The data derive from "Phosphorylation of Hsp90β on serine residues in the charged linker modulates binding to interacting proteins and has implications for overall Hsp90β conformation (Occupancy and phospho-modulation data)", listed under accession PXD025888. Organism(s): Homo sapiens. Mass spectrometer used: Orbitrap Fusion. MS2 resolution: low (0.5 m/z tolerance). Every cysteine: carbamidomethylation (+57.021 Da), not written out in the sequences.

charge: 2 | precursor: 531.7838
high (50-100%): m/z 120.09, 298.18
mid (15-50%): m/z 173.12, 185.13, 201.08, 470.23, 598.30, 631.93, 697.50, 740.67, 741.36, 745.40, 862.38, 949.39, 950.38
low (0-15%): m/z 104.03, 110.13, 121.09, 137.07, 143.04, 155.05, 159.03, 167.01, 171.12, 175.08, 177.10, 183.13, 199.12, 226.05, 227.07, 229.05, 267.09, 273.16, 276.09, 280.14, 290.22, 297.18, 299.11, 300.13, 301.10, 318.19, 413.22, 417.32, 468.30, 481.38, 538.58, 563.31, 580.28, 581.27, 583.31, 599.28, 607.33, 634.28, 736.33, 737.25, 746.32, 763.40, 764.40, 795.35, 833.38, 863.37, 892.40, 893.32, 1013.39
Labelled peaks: {"185.13": "y1", "298.18": "y2", "413.22": "y3", "470.23": "y4", "598.30": "y5", "745.40": "y6", "892.40": "y7", "949.39": "y8", "171.12": "b2", "318.19": "b3", "167.01": "y1-H2O", "280.14": "y2-H2O", "580.28": "y5-H2O", "581.27": "y5-NH3", "143.04": "a2", "290.22": "a3", "120.09": "immonium F", "599.28": "y5 iso1", "746.32": "y6 iso1", "893.32": "y7 iso1", "950.38": "y8 iso1"}
Peptide: IGFFQGDIR(+10)
Confidence: secure
Mods: a heavy SILAC label on R9
Chemical formula: C43[13C]6H73N9[15N]4O13
Mass error: -0.3 ppm
Matched intensity: 50%
Protein: Long-chain-fatty-acid--CoA ligase 1 (ACSL1, P33121)
Position in protein: 341-349
Organism: Homo sapiens
Neutral mass: 1061.553 Da
Residues the ladder does not order: none